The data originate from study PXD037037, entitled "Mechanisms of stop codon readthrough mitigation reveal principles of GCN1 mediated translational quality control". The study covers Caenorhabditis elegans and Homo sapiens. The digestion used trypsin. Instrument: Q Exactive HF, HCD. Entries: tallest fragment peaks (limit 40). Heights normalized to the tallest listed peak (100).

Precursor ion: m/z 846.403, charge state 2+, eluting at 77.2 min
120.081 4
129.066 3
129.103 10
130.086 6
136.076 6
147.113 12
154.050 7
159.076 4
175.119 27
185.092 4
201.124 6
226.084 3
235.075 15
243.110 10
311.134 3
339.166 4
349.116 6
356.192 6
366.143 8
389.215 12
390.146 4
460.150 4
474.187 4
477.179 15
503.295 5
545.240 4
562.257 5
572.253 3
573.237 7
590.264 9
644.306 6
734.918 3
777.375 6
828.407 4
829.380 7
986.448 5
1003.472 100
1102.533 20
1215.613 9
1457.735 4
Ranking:
  SM[+15.9949]NQLVPETTADVDR (secure)
PTMs: oxidation on M2
Formula: C68H114N20O28S
Calculated monoisotopic mass: 1690.7832 Da
Species: Caenorhabditis elegans
Observed mass: 1690.791 Da
Peak annotations:
120.081 4 ?
129.066 3 ?
129.103 10 ?
130.086 6 ?
136.076 6 ?
147.113 12 ?
154.050 7 ?
159.076 4 ?
175.119 27 y1
185.092 4 ?
201.124 6 ?
226.084 3 ?
235.075 15 b2
243.110 10 int. NQ
311.134 3 ?
339.166 4 ?
349.116 6 b3
356.192 6 int. NQL
366.143 8 ?
389.215 12 y3
390.146 4 int. M[+15.9949]NQ
460.150 4 b4-NH3
474.187 4 ?
477.179 15 b4
503.295 5 ?
545.240 4 ?
562.257 5 ?
572.253 3 b5-H2O
573.237 7 b5-NH3
590.264 9 b5
644.306 6 ?
734.918 3 ?
777.375 6 y7
828.407 4 ?
829.380 7 ?
986.448 5 y9-NH3
1003.472 100 y9
1102.533 20 y10
1215.613 9 y11
1457.735 4 y13